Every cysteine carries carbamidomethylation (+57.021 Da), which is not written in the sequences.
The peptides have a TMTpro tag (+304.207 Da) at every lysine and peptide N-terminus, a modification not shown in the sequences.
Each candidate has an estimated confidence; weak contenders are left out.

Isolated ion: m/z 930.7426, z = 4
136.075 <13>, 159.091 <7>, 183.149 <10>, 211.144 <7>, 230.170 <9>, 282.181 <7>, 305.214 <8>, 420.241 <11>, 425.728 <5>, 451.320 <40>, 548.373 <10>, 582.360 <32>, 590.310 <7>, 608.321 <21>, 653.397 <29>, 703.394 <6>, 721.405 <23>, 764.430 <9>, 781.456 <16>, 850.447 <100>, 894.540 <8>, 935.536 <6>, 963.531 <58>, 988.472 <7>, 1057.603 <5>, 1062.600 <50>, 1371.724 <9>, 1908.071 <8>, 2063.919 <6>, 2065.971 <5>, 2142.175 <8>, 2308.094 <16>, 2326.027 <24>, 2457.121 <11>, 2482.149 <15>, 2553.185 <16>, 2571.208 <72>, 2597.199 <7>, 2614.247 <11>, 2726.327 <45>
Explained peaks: 451.32 is y1, 582.36 is y2, 653.40 is y3, 781.46 is y4, 894.54 is y5, 1057.60 is y6, 1371.72 is y9, 420.24 is b1, 608.32 is b3, 721.41 is b4, 850.45 is b5, 963.53 is b6, 1062.60 is b7, 764.43 is y4-17, 590.31 is b3-18, 703.39 is b4-18, 935.54 is a6, 183.15 is internal PI-28, 211.14 is internal PI, 282.18 is internal PIA, 136.08 is immonium Y, 159.09 is immonium W, 305.21 is whole tag
Suggested sequence: DSTLELVPIATQNYEAWLGQEYLQAMK (confident, 99%)
Calculated monoisotopic mass: 3718.9413 Da
Precursor mass error: -0.0 ppm
Bond coverage: 13 of 26
Protein match: Melanotransferrin (Meltf, Q9R0R1)
Residues: 327-353
Protein's organism: Mus musculus
Observed mass: 3718.941 Da
Order not fixed by the main ion series: S2-T3, P8-L18, G19-E21

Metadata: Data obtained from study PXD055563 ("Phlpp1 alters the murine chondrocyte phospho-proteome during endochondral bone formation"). Source organism: Mus musculus. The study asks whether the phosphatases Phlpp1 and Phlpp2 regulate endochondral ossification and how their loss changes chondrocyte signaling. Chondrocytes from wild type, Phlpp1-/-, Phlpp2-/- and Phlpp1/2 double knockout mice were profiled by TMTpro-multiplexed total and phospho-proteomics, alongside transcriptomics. Digestion was done with trypsin. Data were collected on Orbitrap Fusion Lumos.